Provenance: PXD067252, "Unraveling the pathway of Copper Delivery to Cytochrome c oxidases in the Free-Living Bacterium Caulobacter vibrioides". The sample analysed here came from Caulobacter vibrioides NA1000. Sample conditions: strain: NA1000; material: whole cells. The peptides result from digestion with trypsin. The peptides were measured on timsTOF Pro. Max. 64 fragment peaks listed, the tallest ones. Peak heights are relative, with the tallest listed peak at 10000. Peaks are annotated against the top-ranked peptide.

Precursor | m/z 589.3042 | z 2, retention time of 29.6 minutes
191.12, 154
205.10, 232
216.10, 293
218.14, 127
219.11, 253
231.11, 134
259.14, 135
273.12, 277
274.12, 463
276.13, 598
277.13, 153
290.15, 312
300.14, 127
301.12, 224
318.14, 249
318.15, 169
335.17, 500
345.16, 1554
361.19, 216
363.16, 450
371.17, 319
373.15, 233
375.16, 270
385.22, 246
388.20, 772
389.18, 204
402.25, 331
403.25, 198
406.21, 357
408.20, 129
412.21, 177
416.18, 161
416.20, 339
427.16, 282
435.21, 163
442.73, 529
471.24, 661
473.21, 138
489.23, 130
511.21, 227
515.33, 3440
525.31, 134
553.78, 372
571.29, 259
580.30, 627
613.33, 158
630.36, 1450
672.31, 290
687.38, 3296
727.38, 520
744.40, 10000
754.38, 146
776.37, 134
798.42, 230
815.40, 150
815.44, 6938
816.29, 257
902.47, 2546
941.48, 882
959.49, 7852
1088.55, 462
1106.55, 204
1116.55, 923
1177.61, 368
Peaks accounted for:
mz,ion
402.25,y3 +NIR
515.33,y4 +I
630.36,y5 +D
687.38,y6 +G
744.40,y7 +G
815.44,y8 +A
902.47,y9 +S
959.49,y10 +G
1106.55,y11 +F
553.78,y11(2+)
219.11,b2 +AF
276.13,b3 +G
363.16,b4 +S
776.37,b9
385.22,y3-NH3
613.33,y5-NH3
727.38,y7-NH3
798.42,y8-NH3
442.73,y9-H2O(2+)
941.48,y10-H2O
471.24,y10-H2O(2+)
1088.55,y11-H2O
345.16,b4-H2O
416.20,b5-H2O
473.21,b6-H2O
191.12,a2
335.17,a4
580.30,parent-H2O(2+)
205.10,int. FG
216.10,int. GSA
301.12,int. AGGD
Sequence: AFGSAGGDINIR
Posterior probability: 99%
Mods: none
Elemental formula: C50H80N16O17
Calculated mass: 1176.5887 Da
Precursor mass error: +4.3 ppm
Explained intensity: 84%
Bond coverage: 9 of 11
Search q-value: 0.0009
Source protein: TonB-dependent receptor (CCNA_00210, A0A0H3C4Q2)
Measured neutral mass: 1176.594 Da
Residues whose order the peaks leave open: N10-R12